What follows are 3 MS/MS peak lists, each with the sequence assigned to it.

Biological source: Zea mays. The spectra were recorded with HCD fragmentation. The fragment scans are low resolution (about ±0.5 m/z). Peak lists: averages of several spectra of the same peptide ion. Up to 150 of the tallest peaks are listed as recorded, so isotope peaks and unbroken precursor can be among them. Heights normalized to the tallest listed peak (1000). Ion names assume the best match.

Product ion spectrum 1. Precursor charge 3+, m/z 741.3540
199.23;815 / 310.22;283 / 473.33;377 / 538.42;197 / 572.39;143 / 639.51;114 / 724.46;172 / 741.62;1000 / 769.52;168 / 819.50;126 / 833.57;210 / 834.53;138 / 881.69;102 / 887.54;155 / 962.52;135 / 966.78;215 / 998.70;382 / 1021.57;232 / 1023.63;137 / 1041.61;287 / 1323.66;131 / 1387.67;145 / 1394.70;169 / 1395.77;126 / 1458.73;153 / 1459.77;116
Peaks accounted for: a2 = 199.23 | y16 2+ = 998.70 | y3 = 473.33 | y2 = 310.22 | y6 = 833.57 | b5-H2O = 538.42 | y11 = 1458.73 | y10 = 1387.67 | y4 = 572.39 | y6 13C = 834.53 | y7 = 962.52 | y11 13C = 1459.77 | y14-H2O 2+ = 881.69
Putative peptide: ILTDIAHADYFENM(ox)VYYK
Probability correct: 0.90
Matched intensity: 51% | Stretches of unproven order: T3-H7, D9-F11, N13-M14, Y17-K18

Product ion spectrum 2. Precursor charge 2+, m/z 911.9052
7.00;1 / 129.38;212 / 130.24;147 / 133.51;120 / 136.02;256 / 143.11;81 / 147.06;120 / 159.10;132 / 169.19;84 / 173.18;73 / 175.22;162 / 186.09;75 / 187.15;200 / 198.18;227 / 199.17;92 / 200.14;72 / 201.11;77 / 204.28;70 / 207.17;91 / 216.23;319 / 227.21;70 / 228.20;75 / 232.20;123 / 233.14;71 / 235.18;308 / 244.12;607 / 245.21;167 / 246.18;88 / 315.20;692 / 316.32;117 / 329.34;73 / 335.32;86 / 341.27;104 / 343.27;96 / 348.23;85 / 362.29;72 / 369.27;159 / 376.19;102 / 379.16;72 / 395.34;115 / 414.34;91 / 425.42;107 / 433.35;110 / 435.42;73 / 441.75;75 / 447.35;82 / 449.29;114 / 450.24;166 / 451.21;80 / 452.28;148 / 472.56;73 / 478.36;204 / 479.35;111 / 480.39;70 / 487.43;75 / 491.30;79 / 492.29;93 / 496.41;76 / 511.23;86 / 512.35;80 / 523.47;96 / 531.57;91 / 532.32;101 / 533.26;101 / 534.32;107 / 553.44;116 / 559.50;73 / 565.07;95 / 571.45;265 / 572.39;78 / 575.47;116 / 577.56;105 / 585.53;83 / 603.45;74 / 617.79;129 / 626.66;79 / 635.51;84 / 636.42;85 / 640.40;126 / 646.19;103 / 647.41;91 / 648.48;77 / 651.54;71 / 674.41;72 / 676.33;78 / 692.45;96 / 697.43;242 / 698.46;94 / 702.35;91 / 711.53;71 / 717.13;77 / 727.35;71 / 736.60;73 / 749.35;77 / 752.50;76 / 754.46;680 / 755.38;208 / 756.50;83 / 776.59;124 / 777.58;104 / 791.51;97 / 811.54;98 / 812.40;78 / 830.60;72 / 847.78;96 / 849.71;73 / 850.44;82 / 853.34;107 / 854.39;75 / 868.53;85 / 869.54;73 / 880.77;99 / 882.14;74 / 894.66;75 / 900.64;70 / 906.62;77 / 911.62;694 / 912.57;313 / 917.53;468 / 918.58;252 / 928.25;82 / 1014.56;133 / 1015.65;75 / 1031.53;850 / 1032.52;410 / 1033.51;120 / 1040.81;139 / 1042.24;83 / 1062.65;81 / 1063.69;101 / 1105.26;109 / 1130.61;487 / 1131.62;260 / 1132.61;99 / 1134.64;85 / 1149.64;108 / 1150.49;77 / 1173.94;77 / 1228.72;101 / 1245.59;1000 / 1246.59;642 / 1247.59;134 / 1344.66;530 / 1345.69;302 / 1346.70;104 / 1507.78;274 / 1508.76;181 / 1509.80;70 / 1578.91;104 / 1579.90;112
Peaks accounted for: b3 = 315.20 | y8 = 754.46 | y12 = 1246.59 | b2 = 244.12 | y9 = 917.53 | y10 = 1032.52 | a2 = 216.23 | y13 = 1345.69 | y11 = 1131.62 | imm Y = 136.02 | y9 13C = 918.58 | y7 = 697.43 | y8 13C = 755.38 | b4 = 478.36 | y14 = 1508.76 | a4 or y9-H2O 2+ = 450.24 | y1 = 175.22 | y4 = 452.28 | y12 13C = 1247.59 | y10-H2O = 1014.56 | imm W = 159.10 | y6 = 640.40 | y2 = 232.20 | y10 13C = 1033.51 | y5 = 553.44 | y3 = 395.34 | y15 = 1579.90 | y13 13C = 1346.70 | y11 13C = 1132.61 | b7 = 791.51 | b6 = 692.45 | y7 13C = 698.46 | b8 = 906.62 | y10-H2O 13C = 1015.65 | b5-H2O = 559.50 | b6-H2O = 674.41 | b2-NH3 = 227.21 | y14 13C = 1509.80
Putative peptide: GWAYVDVN(deam)YGGSTGYGR
Probability correct: 0.99
Matched intensity: 37% | Stretches of unproven order: G1-W2

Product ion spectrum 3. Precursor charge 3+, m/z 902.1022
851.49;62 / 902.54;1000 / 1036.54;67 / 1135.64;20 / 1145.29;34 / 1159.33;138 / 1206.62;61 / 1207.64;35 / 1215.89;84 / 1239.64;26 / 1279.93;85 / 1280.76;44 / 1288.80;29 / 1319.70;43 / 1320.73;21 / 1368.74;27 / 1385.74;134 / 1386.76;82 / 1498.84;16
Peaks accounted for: b24 2+ = 1159.33 | y13 = 1385.74 | b26 2+ = 1279.93 | b25 2+ = 1215.89 | y13 13C = 1386.76 | b11 = 1036.54 | b9 = 851.49 | b13 = 1206.62 | b14 = 1319.70 | b13 13C = 1207.64 | y12 = 1288.80 | y13-NH3 = 1368.74 | b14 13C = 1320.73 | b12 = 1135.64 | y14 = 1498.84
Putative peptide: GRGGSTGYDNAVALPAGGRGDEEELQK
Probability correct: 0.90
Matched intensity: 45% | Stretches of unproven order: G1-D9, N10-A11, A16-E24